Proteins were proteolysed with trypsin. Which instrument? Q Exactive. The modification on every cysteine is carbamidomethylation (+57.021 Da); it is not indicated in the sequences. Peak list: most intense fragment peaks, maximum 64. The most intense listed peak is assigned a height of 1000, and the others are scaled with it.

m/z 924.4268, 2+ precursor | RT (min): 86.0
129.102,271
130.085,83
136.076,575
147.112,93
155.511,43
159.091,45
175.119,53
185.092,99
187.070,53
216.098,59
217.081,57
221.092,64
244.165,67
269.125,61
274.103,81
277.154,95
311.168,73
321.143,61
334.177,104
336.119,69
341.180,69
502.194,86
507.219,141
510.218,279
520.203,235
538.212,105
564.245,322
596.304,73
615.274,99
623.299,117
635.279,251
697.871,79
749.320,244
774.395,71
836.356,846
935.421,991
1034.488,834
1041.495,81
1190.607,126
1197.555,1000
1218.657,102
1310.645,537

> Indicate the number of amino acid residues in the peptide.
A total of 17 residues.

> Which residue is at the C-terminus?
Lysine (K)

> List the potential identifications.
TTDGYLYVVSNAGCAEK
Posterior probability: 0.99

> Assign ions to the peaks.
1197.555 [y11], 935.421 [y9], 836.356 [y8], 1034.488 [y10], 136.076 [imm(Y)], 1310.645 [y12], 564.245 [y5], 510.218 [a5], 129.102 [y1-H2O], 635.279 [y6], 749.320 [y7], 520.203 [b5-H2O], 507.219 [y4], 538.212 [b5], 334.177 [internal-GYL], 185.092 [b2-H2O], 277.154 [internal-YL], 147.112 [y1], 130.085 [y1-NH3], 274.103 [internal-TDG], 336.119 [internal-DGY], 221.092 [internal-GY], 217.081 [internal-TD]

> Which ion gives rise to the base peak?
Ion y11 is the peak at m/z 1197.555: the last 11 residues (YVVSNAGCAEK), charge 1+.